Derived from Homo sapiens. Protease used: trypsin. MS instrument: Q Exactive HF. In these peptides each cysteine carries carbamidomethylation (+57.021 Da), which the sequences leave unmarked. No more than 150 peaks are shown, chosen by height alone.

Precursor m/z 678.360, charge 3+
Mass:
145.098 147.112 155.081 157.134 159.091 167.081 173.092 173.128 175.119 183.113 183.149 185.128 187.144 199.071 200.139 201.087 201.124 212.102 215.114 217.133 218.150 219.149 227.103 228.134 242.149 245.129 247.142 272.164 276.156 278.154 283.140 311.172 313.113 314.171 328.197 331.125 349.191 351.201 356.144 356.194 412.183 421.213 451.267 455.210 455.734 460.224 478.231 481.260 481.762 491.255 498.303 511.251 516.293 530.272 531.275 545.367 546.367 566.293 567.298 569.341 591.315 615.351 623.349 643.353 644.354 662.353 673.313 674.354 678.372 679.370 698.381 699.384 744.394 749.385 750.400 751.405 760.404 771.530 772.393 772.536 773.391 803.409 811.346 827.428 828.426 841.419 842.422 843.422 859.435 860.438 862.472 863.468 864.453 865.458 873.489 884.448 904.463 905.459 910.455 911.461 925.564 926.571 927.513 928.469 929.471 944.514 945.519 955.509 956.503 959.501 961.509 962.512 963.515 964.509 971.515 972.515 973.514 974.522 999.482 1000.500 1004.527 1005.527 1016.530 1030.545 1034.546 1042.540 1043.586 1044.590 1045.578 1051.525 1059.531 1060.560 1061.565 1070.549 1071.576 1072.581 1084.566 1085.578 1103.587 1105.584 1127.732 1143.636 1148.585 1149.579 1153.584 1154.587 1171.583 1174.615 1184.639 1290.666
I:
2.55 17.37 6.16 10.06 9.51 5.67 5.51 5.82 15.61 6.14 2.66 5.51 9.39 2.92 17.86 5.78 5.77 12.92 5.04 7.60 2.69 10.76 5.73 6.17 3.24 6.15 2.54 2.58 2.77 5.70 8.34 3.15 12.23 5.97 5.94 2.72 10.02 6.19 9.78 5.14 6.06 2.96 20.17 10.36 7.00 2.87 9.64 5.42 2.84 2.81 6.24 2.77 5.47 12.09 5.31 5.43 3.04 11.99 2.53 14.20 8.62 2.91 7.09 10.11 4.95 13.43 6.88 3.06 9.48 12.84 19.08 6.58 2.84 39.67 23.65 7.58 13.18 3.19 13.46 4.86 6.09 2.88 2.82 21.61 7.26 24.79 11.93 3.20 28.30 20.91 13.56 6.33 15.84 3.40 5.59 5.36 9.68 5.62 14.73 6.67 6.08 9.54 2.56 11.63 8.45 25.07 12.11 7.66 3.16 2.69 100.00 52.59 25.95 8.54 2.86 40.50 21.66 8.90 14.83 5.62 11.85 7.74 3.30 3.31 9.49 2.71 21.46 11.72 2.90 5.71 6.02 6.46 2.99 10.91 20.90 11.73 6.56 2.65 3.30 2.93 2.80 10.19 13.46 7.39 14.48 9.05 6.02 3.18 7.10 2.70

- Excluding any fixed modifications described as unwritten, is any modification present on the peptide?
  No, nothing to report.

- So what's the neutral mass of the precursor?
  The expression (m/z − 1.00728) × 3 evaluates to 2032.058 Da.

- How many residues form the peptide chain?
  It contains 19 residues.

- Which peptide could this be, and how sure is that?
  1) DRLLAEETAATISAIEAMK	99%

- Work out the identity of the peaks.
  {"147.112": "y1", "278.154": "y2", "314.171": "int. LAE", "349.191": "y3", "455.734": "b8-18^2", "460.224": "y4-18", "478.231": "y4", "491.255": "b9-18^2", "498.303": "b4", "569.341": "b5", "591.315": "y5", "662.353": "y6", "698.381": "b6", "699.384": "b6 isotope", "749.385": "y7", "827.428": "b7", "828.426": "b7 isotope", "862.472": "y8", "863.468": "y8 isotope", "910.455": "b8-18", "911.461": "b8-18 isotope", "928.469": "b8", "929.471": "b8 isotope", "959.501": "y18^2", "1016.530": "y10-18", "1034.546": "y10", "1070.549": "b10", "1105.584": "y11", "1153.584": "b11-18", "1154.587": "b11-18 isotope", "1171.583": "b11"}

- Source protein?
  Myosin phosphatase Rho-interacting protein (MPRIP, Q6WCQ1), residues 758 to 776.

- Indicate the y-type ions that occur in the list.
  y1, y2, y3, y4, y5, y6, y7, y8, y10, y11 and y18.

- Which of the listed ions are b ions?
  b4, b5, b6, b7, b8, b10 and b11.